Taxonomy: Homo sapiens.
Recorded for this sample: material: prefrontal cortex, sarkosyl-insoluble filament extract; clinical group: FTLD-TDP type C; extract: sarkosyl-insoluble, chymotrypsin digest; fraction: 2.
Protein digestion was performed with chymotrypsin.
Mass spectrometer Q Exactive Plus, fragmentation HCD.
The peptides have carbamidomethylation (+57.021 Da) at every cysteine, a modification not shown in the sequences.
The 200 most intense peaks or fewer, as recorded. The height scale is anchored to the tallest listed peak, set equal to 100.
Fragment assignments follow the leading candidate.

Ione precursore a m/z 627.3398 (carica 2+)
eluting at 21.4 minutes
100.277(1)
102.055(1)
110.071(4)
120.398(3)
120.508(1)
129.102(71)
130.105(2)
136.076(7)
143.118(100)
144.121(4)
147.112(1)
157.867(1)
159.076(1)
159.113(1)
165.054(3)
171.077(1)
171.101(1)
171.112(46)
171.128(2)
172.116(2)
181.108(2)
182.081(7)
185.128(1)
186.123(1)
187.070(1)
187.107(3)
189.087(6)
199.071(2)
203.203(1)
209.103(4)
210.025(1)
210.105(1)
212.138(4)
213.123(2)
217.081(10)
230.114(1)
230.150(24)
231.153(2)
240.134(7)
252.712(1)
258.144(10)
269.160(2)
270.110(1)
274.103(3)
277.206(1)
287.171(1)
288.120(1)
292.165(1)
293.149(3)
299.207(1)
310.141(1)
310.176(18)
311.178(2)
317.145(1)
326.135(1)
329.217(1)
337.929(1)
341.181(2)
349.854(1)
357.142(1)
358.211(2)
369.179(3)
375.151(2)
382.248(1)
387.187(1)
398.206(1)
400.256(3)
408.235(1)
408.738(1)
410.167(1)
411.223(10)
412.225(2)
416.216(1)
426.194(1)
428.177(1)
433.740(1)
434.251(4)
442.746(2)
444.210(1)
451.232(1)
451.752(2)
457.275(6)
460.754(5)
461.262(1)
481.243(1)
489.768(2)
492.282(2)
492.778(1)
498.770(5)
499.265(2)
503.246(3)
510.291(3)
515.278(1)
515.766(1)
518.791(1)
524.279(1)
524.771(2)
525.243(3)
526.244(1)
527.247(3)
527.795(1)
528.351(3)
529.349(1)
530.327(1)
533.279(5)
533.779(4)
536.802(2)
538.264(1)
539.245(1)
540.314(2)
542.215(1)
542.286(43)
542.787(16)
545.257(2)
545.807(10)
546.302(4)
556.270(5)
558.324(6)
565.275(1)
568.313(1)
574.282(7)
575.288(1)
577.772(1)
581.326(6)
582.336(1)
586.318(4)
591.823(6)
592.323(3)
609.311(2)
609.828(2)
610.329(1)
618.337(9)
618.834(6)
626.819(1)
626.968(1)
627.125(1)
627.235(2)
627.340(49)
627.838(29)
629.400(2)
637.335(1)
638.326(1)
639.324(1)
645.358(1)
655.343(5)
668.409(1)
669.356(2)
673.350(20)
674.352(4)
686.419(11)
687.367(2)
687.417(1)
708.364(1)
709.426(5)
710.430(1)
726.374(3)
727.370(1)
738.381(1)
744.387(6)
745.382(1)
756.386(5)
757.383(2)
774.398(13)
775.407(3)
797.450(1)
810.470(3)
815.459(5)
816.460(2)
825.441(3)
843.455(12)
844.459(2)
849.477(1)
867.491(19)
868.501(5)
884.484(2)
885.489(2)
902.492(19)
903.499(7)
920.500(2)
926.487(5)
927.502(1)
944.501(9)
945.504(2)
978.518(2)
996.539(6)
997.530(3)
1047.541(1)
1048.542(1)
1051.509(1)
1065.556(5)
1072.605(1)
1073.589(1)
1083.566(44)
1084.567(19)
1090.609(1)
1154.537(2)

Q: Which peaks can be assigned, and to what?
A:
182.081: y_1
310.176: y_2
411.223: y_3
510.291: y_4
581.326: y_5
709.426: y_6
810.470: y_7
867.491: y_8
434.251: y_8(2+)
996.539: y_9
498.770: y_9(2+)
1083.566: y_10
542.286: y_10(2+)
591.823: y_11(2+)
171.112: b_2
258.144: b_3
387.187: b_4
444.210: b_5
545.257: b_6
673.350: b_7
744.387: b_8
843.455: b_9
944.501: b_10
1072.605: b_11
536.802: b_11(2+)
292.165: y_2-H2O
293.149: y_2-NH3
492.282: y_4-H2O
849.477: y_8-H2O
978.518: y_9-H2O
489.768: y_9-H2O(2+)
1065.556: y_10-H2O
533.279: y_10-H2O(2+)
240.134: b_3-H2O
369.179: b_4-H2O
426.194: b_5-H2O
527.247: b_6-H2O
655.343: b_7-H2O
726.374: b_8-H2O
825.441: b_9-H2O
926.487: b_10-H2O
527.795: b_11-H2O(2+)
143.118: a_2
230.150: a_3
416.216: a_5
645.358: a_7
815.459: a_9
618.337: parent-H2O(2+)
627.340: parent(2+)
159.076: internal GT
159.113: internal VS-CO
187.070: internal EG
187.107: internal VS
189.087: internal SE-CO
199.071: internal SE-H2O
217.081: internal SE
269.160: internal GTK-H2O
270.110: internal EGT-H2O
274.103: internal SEG
287.171: internal GTK
288.120: internal EGT
299.207: internal KAV
329.217: internal VTK
375.151: internal SEGT
400.256: internal TKAV
102.055: immonium E
136.076: immonium Y
144.121: a_2 M+1
172.116: b_2 M+1
231.153: a_3 M+1
311.178: y_2 M+1
412.225: y_3 M+1
533.779: y_10-H2O(2+) M+1
542.787: y_10(2+) M+1
592.323: y_11(2+) M+1
618.834: parent-H2O(2+) M+1
627.838: parent(2+) M+1
674.352: b_7 M+1
710.430: y_6 M+1
816.460: a_9 M+1
844.459: b_9 M+1
868.501: y_8 M+1
945.504: b_10 M+1
1084.567: y_10 M+1

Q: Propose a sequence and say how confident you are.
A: AVSEGTKAVTKY, probability 99%

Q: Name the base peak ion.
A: m/z 143.118 represents a_2, namely the first 2 residues (AV), charge 1+, minus CO.

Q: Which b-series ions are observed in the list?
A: b2, b3, b4, b5, b6, b7, b8, b9, b10 and b11.